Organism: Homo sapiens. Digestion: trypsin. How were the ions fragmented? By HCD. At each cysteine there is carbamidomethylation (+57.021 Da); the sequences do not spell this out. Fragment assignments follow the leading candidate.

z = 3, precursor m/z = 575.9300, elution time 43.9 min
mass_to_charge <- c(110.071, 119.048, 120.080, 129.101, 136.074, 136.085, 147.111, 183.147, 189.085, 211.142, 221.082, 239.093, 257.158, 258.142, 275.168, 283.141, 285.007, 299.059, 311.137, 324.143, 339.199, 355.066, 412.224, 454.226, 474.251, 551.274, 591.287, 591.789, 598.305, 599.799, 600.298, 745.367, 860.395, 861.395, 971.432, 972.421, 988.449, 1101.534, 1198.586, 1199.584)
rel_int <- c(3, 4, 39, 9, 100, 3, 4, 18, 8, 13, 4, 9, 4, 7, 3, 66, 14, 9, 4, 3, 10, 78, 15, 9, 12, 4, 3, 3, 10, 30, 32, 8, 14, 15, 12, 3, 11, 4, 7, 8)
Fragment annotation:
- H immonium, 110.07
- F immonium, 120.08
- y1-H2O, 129.10
- Y immonium, 136.07
- y1, 147.11
- PL-CO internal, 183.15
- PL internal, 211.14
- y2-H2O, 257.16
- y2-NH3, 258.14
- y2, 275.17
- a2, 283.14
- b2, 311.14
- WH internal, 324.14
- PLQ internal, 339.20
- y3, 412.22
- PLQD internal, 454.23
- y8 2+, 551.27
- y9-NH3 2+, 591.29
- y9-NH3 2+ 13C, 591.79
- y4, 598.31
- y9 2+, 599.80
- y9 2+ 13C, 600.30
- y5, 745.37
- y6, 860.40
- y6 13C, 861.40
- y7-NH3, 971.43
- y7, 988.45
- y8, 1101.53
- y9, 1198.59
- y9 13C, 1199.58
Candidates, best first:
  YFSEPLQDFWHQK with an M+1 precursor - probable, 90%
Modifications: none
Molecular formula: C83H109N19O22
Theoretical neutral mass: 1723.7995 Da
Bonds covered: 10 of 12
Protein match: Nischarin (NISCH, Q9Y2I1)
Species: Homo sapiens
Observed mass: 1724.768 Da (M+1 peak)